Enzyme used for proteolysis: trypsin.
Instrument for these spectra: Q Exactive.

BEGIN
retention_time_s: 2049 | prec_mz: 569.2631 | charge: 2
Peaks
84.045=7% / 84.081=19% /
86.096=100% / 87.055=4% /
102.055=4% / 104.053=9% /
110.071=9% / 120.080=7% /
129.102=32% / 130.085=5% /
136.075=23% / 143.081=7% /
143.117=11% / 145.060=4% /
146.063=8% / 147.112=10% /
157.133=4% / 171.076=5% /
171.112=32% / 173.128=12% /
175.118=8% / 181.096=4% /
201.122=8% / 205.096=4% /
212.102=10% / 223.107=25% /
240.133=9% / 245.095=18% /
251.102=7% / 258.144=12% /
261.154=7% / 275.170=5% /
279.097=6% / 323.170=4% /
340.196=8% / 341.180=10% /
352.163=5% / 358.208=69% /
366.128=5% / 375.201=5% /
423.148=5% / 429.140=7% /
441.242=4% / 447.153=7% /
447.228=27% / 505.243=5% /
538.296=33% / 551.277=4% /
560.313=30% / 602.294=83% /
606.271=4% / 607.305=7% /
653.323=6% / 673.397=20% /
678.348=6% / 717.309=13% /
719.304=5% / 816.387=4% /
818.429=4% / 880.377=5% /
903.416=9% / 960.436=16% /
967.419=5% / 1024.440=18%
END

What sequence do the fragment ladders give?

Precursor at m/z 569.2631 and 2+, hence neutral mass 1136.512 Da.

y ladder from the C-terminus, baseline water + proton = 19.018:
y1 147.112: +128.094 = K
y2 261.154: +114.042 = N
y3 358.208: +97.054 = P
y4 505.243: +147.035 = M(+15.99)
y5 602.294: +97.051 = P
y7 880.377: +278.083 = perhaps D + Y, or M + M(+15.99) (order unknown)
y8 967.419: +87.042 = S
y9 1024.440: +57.021 = G
Remainder from the last y ion to MH+: 113.08 = L/I

With a proton (1.007) as the starting point, the b ladder from the N-terminus reads:
b2 171.112: +170.105 = perhaps A + V, or G + L/I (order unknown)
b3 258.144: +87.032 = S

These singly charged ions give only part of the sequence: LGS[278.083]PM(+15.99)PNK. L is written for L/I.

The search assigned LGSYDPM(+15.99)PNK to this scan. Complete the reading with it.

YD accounts for the 278.083 gap (calc. 278.090).
Its calculated mass is 1136.517 Da, and the precursor gives 1136.512.

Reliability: 0.99
Labelled peaks: 147.11 -> y1; 261.15 -> y2; 358.21 -> y3; 505.24 -> y4; 602.29 -> y5; 880.38 -> y7; 967.42 -> y8; 1024.44 -> y9; 171.11 -> b2; 258.14 -> b3; 129.10 -> y1-18; 130.09 -> y1-17; 340.20 -> y3-18; 341.18 -> y3-17; 441.24 -> y4-64; 538.30 -> y5-64; 653.32 -> y6-64; 816.39 -> y7-64; 903.42 -> y8-64; 960.44 -> y9-64; 240.13 -> b3-18; 143.12 -> a2; 145.06 -> internal-GS; 212.10 -> internal-PN; 223.11 -> internal-SY-28; 245.10 -> internal-PM(+15.99); 251.10 -> internal-SY; 279.10 -> internal-YD; 366.13 -> internal-SYD; 423.15 -> internal-GSYD; 84.08 -> imm(K-17); 86.10 -> imm(L/I); 87.06 -> imm(N); 104.05 -> imm(M); 136.08 -> imm(Y)